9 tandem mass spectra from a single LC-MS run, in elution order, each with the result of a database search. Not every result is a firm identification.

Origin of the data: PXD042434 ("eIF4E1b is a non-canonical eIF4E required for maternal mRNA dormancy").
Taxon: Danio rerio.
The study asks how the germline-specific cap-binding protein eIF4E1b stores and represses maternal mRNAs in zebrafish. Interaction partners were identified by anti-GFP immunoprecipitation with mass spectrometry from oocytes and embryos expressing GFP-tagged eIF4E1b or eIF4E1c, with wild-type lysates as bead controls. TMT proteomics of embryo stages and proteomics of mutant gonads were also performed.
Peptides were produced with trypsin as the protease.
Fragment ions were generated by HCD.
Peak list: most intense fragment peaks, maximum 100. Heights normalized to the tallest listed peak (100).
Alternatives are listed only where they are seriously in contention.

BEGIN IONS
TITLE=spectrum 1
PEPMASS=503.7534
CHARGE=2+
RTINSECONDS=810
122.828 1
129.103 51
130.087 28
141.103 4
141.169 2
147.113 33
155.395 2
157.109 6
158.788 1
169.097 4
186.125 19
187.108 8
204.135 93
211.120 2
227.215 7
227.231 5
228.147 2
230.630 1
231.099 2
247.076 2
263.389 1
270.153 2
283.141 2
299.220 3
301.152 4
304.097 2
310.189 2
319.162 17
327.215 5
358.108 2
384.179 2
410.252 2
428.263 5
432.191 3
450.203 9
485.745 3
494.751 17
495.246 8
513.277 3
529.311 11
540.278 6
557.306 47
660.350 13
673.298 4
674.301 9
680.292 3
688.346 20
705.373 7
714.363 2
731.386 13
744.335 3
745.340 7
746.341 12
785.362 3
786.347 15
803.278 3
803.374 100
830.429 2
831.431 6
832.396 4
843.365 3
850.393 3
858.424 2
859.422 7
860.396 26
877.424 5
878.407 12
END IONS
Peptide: IERASMDGK
Match probability: 0.75
Other candidates: none of these (0.25)
Ions assigned: 129.103 is y1-H2O; 130.087 is y1-NH3; 147.113 is y1; 186.125 is y2-H2O; 187.108 is y2-NH3; 204.135 is y2; 228.147 is int. RA; 247.076 is int. MD; 270.153 is b5-H2O²⁺; 301.152 is y3-H2O; 304.097 is int. MDG; 319.162 is y3; 432.191 is y4-H2O; 450.203 is y4; 494.751 is precursor-H2O²⁺; 495.246 is precursor-NH3²⁺; 529.311 is a5; 540.278 is b5-NH3; 557.306 is b5; 660.350 is a6; 688.346 is b6; 785.362 is b7-H2O; 786.347 is b7-NH3; 803.374 is b7; 832.396 is a8; 843.365 is b8-NH3; 860.396 is b8

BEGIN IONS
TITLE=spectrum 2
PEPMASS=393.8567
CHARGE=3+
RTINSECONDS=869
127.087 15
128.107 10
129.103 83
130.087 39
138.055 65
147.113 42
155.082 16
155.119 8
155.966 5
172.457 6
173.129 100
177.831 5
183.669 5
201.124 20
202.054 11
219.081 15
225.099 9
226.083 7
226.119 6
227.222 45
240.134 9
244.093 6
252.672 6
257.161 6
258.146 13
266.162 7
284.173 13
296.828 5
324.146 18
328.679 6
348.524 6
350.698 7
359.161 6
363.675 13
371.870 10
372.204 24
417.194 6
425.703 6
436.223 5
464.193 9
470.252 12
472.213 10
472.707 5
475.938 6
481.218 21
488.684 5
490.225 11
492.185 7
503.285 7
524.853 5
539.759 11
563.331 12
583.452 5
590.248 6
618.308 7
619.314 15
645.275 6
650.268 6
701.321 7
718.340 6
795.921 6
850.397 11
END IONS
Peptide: TVENEHWHK
Match probability: 0.95
Other candidates: none
Modifications: none; Error: +1.2 ppm; Order not fixed by the main ion series: N4-H6
Ions assigned: 129.103 is y1-H2O; 130.087 is y1-NH3; 147.113 is y1; 173.129 is a2; 201.124 is b2; 266.162 is y2-H2O; 284.173 is y2; 417.194 is y6-NH3²⁺; 425.703 is y6²⁺; 470.252 is y3; 481.218 is y7-H2O²⁺; 490.225 is y7²⁺; 539.759 is y8²⁺; 590.248 is int. EHWH; 718.340 is y5-H2O; 850.397 is y6

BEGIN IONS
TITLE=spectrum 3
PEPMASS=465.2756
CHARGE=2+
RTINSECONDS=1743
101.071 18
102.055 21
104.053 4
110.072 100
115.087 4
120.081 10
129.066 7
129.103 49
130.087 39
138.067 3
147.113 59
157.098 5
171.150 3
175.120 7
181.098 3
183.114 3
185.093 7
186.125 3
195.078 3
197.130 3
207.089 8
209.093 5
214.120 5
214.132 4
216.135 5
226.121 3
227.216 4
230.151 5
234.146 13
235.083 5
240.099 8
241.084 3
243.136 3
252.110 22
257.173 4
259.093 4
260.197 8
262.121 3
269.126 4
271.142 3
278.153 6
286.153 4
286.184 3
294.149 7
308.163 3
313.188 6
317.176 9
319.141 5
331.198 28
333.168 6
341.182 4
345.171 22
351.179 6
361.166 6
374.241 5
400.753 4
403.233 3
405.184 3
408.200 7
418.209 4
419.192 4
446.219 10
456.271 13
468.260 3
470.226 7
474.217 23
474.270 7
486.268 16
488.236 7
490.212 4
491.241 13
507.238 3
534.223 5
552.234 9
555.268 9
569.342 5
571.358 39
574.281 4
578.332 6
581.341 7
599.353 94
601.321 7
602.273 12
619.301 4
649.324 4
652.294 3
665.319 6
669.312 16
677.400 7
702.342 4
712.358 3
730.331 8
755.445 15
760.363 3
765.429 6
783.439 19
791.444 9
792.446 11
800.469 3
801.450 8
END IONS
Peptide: ERLSLPSK
Match probability: 0.95
Other candidates: none
Modifications: none; Error: +2.7 ppm; Order not fixed by the main ion series: L3-S4
Ions assigned: 102.055 is a1; 129.103 is y1-H2O; 130.087 is y1-NH3; 147.113 is y1; 214.132 is y4-NH3²⁺; 216.135 is y2-H2O; 234.146 is y2; 269.126 is b2-NH3; 286.153 is b2; 313.188 is y3-H2O; 331.198 is y3; 400.753 is y7²⁺; 456.271 is precursor-H2O²⁺; 468.260 is b4-H2O; 486.268 is b4; 571.358 is a5; 581.341 is b5-H2O; 599.353 is b5; 755.445 is a7; 765.429 is b7-H2O; 783.439 is b7
Another precursor seems to contribute: RGMEQQLEEM[Oxidation]K/3 at m/z 465.55, with 294.149 is y2; 345.171 is b3; 474.217 is b4; 552.234 is y4; 602.273 is b5; 665.319 is y5; 730.331 is b6

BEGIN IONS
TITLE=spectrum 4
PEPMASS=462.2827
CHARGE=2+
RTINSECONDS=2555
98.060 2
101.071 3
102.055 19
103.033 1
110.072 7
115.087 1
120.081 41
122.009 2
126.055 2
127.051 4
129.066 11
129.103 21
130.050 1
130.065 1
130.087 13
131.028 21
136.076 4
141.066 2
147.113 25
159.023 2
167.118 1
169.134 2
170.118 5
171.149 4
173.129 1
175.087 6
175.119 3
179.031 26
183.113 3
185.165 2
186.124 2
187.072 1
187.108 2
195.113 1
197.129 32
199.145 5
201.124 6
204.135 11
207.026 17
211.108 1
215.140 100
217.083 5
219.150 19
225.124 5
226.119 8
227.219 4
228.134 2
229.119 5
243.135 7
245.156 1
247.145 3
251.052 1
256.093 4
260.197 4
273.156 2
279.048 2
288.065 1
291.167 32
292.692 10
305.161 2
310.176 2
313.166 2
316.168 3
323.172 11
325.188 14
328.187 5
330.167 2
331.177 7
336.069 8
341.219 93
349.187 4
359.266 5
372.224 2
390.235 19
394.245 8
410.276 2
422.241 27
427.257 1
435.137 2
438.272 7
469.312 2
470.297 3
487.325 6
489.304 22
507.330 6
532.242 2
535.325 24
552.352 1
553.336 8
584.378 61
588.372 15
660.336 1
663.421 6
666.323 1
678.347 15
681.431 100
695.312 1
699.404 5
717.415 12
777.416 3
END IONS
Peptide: EIPPQVIK
Match probability: 0.95
Other candidates: none
Modifications: none; Error: +2.2 ppm; Order not fixed by the main ion series: E1-I2
Ions assigned: 101.071 is Imm-Q; 102.055 is a1; 129.103 is y1-H2O; 130.087 is y1-NH3; 147.113 is y1; 167.118 is int. PP-CO; 195.113 is int. PP; 215.140 is a2; 225.124 is b2-H2O; 226.119 is int. PQ; 228.134 is int. QV; 243.135 is b2; 260.197 is y2; 292.692 is y5²⁺; 323.172 is int. PPQ; 325.188 is int. PQV; 341.219 is y6²⁺; 359.266 is y3; 422.241 is int. PPQV; 438.272 is int. PQVI; 469.312 is y4-H2O; 470.297 is y4-NH3; 487.325 is y4; 535.325 is int. PPQVI; 584.378 is y5; 681.431 is y6

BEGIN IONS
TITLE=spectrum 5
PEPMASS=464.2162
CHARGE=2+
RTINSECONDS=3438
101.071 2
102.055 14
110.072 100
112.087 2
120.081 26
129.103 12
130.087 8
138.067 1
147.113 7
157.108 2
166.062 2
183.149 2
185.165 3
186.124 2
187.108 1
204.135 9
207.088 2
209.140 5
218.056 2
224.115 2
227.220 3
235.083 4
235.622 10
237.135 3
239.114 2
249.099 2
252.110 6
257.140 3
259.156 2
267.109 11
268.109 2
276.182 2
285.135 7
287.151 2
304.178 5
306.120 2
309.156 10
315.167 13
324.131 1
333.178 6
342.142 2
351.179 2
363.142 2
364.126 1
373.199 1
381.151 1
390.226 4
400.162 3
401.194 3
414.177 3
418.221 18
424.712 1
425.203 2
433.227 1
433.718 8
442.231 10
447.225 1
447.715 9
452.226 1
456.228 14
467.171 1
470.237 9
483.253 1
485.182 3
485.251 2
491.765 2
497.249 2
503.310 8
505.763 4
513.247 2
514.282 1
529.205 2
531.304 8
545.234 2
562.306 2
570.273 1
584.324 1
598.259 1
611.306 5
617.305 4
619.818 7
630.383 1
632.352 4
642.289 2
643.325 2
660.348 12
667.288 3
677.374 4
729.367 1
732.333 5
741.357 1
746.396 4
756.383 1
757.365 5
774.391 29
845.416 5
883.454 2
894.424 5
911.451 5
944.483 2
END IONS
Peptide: unidentified
Some peaks fit a peptide that may have been co-isolated: RFNLENHVLDFHEGK/4 at m/z 464.49, with 147.113 is y1; 204.135 is y2; 304.178 is b2; 333.178 is y3; 418.221 is b3; 470.237 is y4; 531.304 is b4; 617.305 is y5; 660.348 is b5; 732.333 is y6; 774.391 is b6; 845.416 is y7; 911.451 is b7; 944.483 is y8

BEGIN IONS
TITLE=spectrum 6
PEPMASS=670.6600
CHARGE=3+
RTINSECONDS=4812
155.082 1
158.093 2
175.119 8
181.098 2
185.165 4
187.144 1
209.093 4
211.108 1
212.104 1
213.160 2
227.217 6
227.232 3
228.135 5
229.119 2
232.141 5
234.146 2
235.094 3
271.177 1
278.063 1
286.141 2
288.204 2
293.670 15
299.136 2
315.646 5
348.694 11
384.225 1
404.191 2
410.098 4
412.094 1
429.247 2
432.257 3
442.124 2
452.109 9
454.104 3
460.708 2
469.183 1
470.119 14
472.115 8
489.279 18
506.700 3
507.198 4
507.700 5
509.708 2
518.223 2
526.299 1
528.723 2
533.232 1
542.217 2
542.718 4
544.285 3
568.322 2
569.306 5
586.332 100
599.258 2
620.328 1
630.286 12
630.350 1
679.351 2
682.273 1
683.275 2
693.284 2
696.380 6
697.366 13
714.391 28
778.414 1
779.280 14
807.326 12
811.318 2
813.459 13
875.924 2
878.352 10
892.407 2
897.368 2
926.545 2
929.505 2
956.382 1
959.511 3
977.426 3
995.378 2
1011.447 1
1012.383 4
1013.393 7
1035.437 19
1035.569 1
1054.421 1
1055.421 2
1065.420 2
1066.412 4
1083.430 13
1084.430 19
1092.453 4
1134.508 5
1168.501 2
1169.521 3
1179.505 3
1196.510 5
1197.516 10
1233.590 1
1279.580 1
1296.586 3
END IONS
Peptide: unidentified

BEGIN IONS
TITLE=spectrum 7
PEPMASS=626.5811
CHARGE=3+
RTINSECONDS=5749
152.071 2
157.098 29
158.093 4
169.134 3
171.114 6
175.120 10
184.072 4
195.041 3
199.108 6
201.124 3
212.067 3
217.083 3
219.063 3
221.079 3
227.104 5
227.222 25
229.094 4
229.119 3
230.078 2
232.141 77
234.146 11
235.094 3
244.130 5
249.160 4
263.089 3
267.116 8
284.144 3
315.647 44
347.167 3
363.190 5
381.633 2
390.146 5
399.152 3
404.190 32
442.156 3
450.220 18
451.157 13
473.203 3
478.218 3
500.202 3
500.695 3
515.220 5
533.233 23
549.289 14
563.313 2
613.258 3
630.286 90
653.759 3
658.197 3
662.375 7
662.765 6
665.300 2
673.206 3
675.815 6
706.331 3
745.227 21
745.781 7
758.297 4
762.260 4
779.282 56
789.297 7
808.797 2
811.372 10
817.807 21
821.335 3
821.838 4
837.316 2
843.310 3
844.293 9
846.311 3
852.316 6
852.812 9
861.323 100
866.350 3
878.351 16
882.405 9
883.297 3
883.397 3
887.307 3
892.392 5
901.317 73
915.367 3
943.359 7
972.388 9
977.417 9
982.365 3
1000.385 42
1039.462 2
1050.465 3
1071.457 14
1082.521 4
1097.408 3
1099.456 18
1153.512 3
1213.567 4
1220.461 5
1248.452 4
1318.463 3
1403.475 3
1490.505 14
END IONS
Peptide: unknown

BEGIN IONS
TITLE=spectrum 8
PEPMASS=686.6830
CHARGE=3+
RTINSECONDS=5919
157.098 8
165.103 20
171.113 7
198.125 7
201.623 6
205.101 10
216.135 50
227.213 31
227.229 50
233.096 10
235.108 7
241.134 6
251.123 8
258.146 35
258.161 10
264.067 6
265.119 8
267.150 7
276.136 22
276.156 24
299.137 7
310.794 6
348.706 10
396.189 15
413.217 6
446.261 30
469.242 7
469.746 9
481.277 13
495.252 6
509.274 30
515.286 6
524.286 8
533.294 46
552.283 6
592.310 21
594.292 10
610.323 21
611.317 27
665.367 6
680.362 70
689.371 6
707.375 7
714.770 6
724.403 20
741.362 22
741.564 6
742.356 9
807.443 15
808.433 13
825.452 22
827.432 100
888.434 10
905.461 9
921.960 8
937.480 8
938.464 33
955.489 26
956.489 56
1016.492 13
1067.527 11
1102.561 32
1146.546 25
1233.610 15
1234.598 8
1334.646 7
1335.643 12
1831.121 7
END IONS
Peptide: unidentified

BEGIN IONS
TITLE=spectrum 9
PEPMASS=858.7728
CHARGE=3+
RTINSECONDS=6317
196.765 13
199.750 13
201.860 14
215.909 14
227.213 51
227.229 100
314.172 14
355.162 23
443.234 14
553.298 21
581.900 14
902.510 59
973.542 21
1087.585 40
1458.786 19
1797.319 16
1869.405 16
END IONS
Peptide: VVDASVMPSMVSGNLNAPTIMIAEK
Match probability: 0.60
Other candidates: none of these (0.40)
Ions assigned: 314.172 is b3; 443.234 is int. PTIM; 553.298 is b6-H2O; 902.510 is y8; 973.542 is y9; 1087.585 is y10